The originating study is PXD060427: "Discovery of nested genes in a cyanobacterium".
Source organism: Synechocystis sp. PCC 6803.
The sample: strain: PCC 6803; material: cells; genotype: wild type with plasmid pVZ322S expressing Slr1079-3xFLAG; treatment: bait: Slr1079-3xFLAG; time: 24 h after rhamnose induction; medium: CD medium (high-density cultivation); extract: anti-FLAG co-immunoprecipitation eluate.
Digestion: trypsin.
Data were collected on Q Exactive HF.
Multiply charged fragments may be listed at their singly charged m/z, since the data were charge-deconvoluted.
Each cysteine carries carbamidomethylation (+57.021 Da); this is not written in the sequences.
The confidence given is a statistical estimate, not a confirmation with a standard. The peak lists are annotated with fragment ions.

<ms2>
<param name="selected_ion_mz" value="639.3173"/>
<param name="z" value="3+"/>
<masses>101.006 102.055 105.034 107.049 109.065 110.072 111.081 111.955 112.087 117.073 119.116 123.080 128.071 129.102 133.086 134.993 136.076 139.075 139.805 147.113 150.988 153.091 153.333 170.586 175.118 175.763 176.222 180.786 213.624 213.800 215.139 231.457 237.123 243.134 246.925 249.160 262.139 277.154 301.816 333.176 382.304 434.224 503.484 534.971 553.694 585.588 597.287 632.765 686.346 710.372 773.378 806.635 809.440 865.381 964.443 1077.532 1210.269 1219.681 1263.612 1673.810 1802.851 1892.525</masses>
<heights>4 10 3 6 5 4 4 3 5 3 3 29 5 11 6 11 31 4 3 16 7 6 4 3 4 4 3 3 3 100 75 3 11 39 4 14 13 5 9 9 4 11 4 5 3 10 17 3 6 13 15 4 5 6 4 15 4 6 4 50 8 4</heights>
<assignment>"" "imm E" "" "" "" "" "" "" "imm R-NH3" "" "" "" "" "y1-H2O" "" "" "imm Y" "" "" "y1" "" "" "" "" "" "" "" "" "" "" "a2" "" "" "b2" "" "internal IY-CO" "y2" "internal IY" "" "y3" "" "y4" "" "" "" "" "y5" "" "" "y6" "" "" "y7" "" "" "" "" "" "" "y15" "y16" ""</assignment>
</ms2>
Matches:
  LESSGGREQYVIYTADK: 0.99
Modifications: none
Formula: C83H130N22O30
Precursor error: -1.2 ppm
Cleavages seen: 9 of 16
Source protein: DNA-directed RNA polymerase subunit beta' (rpoC2, P73334)
Location: 540-556
Organism: Synechocystis sp.
Order not shown by the fragments: S3-Y10